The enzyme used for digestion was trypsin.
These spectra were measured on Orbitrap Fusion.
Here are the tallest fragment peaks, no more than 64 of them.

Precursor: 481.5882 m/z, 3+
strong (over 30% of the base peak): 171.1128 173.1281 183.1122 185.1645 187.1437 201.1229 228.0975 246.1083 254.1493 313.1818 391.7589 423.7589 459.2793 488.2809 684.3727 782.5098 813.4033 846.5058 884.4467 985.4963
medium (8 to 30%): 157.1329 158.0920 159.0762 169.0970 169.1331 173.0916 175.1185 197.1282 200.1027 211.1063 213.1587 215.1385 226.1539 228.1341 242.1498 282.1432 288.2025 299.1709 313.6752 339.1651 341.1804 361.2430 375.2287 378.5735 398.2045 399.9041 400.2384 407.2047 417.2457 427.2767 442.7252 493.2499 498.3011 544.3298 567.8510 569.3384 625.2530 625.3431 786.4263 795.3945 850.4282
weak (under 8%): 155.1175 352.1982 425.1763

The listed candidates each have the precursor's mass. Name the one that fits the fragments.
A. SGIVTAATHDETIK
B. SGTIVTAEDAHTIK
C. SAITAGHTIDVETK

Which one? B, SGTIVTAEDAHTIK. Series b and y, matched ions: 3 for A, 11 for B and 1 for C.

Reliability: 99%
Interpreted peaks: {"228.0975": "b3-H2O", "246.1083": "b3", "341.1804": "b4-H2O", "352.1982": "int HTI", "361.2430": "y3", "398.2045": "y7-H2O++", "407.2047": "y7++", "425.1763": "int DAHT", "442.7252": "y8++", "493.2499": "y9++", "498.3011": "y4", "569.3384": "y5", "684.3727": "y6", "795.3945": "y7-H2O", "813.4033": "y7", "884.4467": "y8", "985.4963": "y9"}